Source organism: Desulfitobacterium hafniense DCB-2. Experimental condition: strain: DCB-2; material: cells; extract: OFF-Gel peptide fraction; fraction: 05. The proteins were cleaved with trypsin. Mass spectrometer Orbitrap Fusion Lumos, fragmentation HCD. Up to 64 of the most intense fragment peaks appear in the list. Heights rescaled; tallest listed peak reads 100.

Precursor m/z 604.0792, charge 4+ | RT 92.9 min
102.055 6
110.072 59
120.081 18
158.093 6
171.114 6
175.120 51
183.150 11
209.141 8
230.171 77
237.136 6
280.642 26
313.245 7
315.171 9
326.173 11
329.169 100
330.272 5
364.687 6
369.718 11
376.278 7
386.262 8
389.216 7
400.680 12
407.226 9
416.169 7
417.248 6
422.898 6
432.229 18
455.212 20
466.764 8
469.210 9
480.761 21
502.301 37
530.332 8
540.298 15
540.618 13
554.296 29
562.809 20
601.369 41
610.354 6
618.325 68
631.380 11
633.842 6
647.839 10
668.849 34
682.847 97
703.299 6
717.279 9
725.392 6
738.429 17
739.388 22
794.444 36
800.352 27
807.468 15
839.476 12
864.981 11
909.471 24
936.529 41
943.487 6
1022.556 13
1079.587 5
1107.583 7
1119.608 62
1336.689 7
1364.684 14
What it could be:
#1 (+229.16)-NRPSEFFQEIPTHVLVDR | high, 99%
Elemental formula: C106[13C]4H170N29[15N]O31
Calculated monoisotopic mass: 2412.2753 Da
Precursor error: +5.1 ppm
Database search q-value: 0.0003
Protein: ATP-dependent DNA helicase (Dhaf_1514, B8FP41)
Precursor neutral mass: 2412.288 Da
Peptide ends: one end was not made by the enzyme
Residues whose order the peaks leave open: N1-E5, V16-D17
Interpreted peaks: 102.055 imm E, 110.072 imm H, 120.081 imm F, 158.093 y1-NH3, 175.120 y1, 209.141 internal-HV-CO, 230.171 whole tag, 237.136 internal-HV, 369.718 y6^2+, 389.216 y3, 407.226 b5^2+, 480.761 b6^2+, 502.301 y4, 554.296 b7^2+, 601.369 y5, 618.325 b8^2+, 682.847 b9^2+, 738.429 y6, 739.388 b10^2+, 839.476 y7, 936.529 y8, 943.487 b6-NH3, 1079.587 a7, 1107.583 b7, 1336.689 a9, 1364.684 b9